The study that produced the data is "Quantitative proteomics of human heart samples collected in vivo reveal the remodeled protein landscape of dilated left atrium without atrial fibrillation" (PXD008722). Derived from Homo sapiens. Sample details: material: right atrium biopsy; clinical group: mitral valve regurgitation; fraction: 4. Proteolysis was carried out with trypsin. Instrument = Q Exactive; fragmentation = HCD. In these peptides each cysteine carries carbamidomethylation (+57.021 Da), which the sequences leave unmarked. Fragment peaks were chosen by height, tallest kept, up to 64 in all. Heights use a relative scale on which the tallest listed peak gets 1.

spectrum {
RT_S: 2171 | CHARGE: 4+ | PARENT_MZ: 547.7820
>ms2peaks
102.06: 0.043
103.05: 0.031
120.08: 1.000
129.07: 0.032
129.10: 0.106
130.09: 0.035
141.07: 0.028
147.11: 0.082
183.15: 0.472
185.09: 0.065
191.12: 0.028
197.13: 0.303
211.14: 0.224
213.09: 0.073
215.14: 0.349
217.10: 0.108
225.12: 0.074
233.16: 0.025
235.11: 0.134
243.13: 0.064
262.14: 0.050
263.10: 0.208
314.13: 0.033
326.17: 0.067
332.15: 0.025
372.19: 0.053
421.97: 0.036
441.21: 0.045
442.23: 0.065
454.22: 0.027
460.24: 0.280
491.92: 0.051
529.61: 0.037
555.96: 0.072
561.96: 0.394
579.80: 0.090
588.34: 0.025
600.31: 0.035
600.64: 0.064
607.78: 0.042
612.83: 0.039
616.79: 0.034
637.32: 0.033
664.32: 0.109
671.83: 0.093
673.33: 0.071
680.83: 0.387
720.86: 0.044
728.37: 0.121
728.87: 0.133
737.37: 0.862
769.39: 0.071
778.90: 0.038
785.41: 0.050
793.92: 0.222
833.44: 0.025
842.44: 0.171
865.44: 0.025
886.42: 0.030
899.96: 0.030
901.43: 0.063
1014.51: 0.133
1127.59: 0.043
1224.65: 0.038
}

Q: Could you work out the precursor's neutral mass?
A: In daltons, 2187.099, from (m/z − 1.00728) × 4.

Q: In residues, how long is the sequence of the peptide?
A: It has 19 residues.

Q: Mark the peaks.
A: 120.08 = F immonium; 737.37 = y13^2; 183.15 = int PI-CO; 561.96 = y15^3; 680.83 = y12^2; 215.14 = a2; 460.24 = y4; 211.14 = int PI; 793.92 = y14^2; 263.10 = int FD; 842.44 = y15^2; 235.11 = int FD-CO; 728.87 = y13-H2O^2 iso1; 728.37 = y13-H2O^2; 129.10 = y1-H2O; 671.83 = y12-H2O^2; 579.80 = y10^2; 147.11 = y1; 225.12 = b2-H2O; 213.09 = int DP; 326.17 = int DPI; 185.09 = int DP-CO; 442.23 = y4-H2O; 243.13 = b2; 600.64 = y16^3 iso1; 372.19 = b3-H2O; 491.92 = y13^3; 785.41 = y14-NH3^2; 262.14 = y2; 102.06 = a1; 529.61 = y14^3; 130.09 = y1-NH3; 600.31 = y16^3; 314.13 = int PTD; 637.32 = y11^2; 899.96 = y16^2; 454.22 = y12^3; 588.34 = y5; 865.44 = y8; 833.44 = y15-H2O^2

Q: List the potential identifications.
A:
  ELFDPIISDRHGGYKPTDK - very strong, 99%

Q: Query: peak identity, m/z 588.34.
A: m/z 588.34 is labelled y5, which refers to the last 5 residues (KPTDK), charge 1+.

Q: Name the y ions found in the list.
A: y1, y2, y4, y5, y8, y10, y11, y12, y13, y14, y15 and y16.

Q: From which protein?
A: Creatine kinase M-type (CKM, P06732), residues 87 to 105.